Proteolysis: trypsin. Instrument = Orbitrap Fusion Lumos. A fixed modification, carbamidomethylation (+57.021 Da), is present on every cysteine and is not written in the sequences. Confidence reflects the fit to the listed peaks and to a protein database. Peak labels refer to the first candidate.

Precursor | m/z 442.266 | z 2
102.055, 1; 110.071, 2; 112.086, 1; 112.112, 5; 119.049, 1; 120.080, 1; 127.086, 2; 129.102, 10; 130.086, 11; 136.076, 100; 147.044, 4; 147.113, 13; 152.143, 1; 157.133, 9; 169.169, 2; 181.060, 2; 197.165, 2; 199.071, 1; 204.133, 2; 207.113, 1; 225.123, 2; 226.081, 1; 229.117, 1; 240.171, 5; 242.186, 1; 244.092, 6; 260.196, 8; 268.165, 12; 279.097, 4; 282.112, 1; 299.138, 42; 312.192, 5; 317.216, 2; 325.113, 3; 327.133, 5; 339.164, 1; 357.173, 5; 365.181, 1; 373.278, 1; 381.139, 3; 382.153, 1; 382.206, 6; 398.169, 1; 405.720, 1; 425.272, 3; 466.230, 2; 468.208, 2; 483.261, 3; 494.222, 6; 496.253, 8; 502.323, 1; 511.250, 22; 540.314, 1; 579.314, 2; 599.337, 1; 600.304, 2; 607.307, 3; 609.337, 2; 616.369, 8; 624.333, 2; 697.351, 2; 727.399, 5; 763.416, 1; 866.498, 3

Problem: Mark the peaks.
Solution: 147.11 [y1 +K] | 260.20 [y2 +L] | 373.28 [y3 +I] | 199.07 [b2 +(-17.03)-QS] | 398.17 [b4 +QA] | 511.25 [b5 +L] | 624.33 [b6 +I] | 129.10 [y1-H2O] | 130.09 [y1-NH3] | 242.19 [y2-H2O] | 181.06 [b2-H2O] | 381.14 [b4-NH3] | 494.22 [b5-NH3] | 607.31 [b6-NH3]

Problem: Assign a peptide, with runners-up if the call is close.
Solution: (-17.03)-QSQALILK
Certainty: very high
Other possibilities: none found

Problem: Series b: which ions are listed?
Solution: b2, b4, b5 and b6.

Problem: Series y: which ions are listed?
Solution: y1, y2 and y3.

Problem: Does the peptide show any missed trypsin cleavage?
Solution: No site was missed.

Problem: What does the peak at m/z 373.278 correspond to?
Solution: Ion: y3. m/z: 373.278. Corresponds to the last 3 residues (ILK), charge 1+.